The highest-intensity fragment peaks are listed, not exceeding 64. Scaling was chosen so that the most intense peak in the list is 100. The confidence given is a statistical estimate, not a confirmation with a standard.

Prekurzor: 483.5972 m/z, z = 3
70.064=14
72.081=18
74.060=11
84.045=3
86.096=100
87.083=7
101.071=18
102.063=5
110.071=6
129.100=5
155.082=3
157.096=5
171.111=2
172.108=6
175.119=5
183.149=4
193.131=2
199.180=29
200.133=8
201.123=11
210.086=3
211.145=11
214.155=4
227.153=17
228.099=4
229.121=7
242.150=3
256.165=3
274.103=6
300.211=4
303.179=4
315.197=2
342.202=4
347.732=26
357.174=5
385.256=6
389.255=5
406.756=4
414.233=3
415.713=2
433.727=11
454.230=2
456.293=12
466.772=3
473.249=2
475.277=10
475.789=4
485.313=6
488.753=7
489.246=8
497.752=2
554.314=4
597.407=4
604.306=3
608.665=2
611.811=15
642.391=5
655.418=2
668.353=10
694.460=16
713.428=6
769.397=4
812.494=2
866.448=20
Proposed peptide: ILDIQPESLHQR
Confidence: 99%
Other candidates: none found
PTMs: none; Explained intensity: 52%; Bonds covered: 8 of 11; Protein match: Fructose-1,6-bisphosphatase class 1 (fbp, A0ABR6V2C9)
Marked peaks:
70.064=14 "imm P"
72.081=18 "none"
74.060=11 "none"
84.045=3 "imm E-H2O"
86.096=100 "imm L/I"
87.083=7 "none"
101.071=18 "imm Q"
102.063=5 "none"
110.071=6 "imm H"
129.100=5 "none"
155.082=3 "none"
157.096=5 "none"
171.111=2 "none"
172.108=6 "none"
175.119=5 "y1"
183.149=4 "none"
193.131=2 "none"
199.180=29 "a2"
200.133=8 "none"
201.123=11 "internal SL"
210.086=3 "none"
211.145=11 "none"
214.155=4 "internal IQ-CO"
227.153=17 "none"
228.099=4 "none"
229.121=7 "none"
242.150=3 "internal IQ"
256.165=3 "none"
274.103=6 "none"
300.211=4 "none"
303.179=4 "y2"
315.197=2 "none"
342.202=4 "b3"
347.732=26 "none"
357.174=5 "internal DIQ"
385.256=6 "none"
389.255=5 "none"
406.756=4 "none"
414.233=3 "none"
415.713=2 "none"
433.727=11 "y7 2+"
454.230=2 "internal DIQP"
456.293=12 "none"
466.772=3 "none"
473.249=2 "none"
475.277=10 "none"
475.789=4 "none"
485.313=6 "none"
488.753=7 "y8-H2O 2+"
489.246=8 "y8-NH3 2+"
497.752=2 "y8 2+"
554.314=4 "none"
597.407=4 "none"
604.306=3 "none"
608.665=2 "none"
611.811=15 "y10 2+"
642.391=5 "none"
655.418=2 "none"
668.353=10 "y11 2+"
694.460=16 "none"
713.428=6 "none"
769.397=4 "y6"
812.494=2 "none"
866.448=20 "y7"

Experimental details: Source species: Pseudomonas taiwanensis. Recorded for this sample: strain: VLB120; material: cells. Enzymatic digestion was performed using trypsin. MS used: 6550 iFunnel Q-TOF LC/MS.